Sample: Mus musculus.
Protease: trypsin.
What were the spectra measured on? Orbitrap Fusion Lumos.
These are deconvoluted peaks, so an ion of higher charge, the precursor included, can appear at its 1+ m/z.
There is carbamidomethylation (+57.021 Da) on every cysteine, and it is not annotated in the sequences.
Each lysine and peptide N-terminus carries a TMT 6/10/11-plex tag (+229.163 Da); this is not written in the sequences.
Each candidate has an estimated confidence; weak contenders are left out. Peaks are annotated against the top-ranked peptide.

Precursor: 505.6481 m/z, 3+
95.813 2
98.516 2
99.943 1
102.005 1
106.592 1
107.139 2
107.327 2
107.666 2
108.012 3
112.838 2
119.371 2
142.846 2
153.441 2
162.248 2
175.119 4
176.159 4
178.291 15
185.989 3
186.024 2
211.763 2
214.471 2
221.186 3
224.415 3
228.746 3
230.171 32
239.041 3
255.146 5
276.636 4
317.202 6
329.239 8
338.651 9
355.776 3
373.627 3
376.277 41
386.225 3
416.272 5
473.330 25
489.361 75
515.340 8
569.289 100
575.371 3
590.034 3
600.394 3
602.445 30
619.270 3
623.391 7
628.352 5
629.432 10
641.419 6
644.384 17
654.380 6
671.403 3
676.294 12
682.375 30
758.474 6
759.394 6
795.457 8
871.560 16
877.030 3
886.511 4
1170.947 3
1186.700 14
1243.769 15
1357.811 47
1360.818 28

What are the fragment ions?
175.119 (y1 +R), 629.432 (y3 +KP), 758.474 (y4 +E), 871.560 (y5 +I), 1186.700 (y8 +SVE), 329.239 (b1 +V), 416.272 (b2 +S), 515.340 (b3 +V), 644.384 (b4 +E), 886.511 (b6 +IE), 1243.769 (b7 +K), 255.146 (y2-NH3), 230.171 (whole tag)

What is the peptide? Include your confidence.
VSVEIEKPR [confident]

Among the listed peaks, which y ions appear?
y1, y3, y4, y5 and y8.

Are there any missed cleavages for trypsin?
The peptide contains none.

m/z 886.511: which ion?
The annotation at m/z 886.511 is b6, which stands for the first 6 residues (VSVEIE), charge 1+.

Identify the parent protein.
Ketohexokinase (Khk, P97328), residues 168 to 176.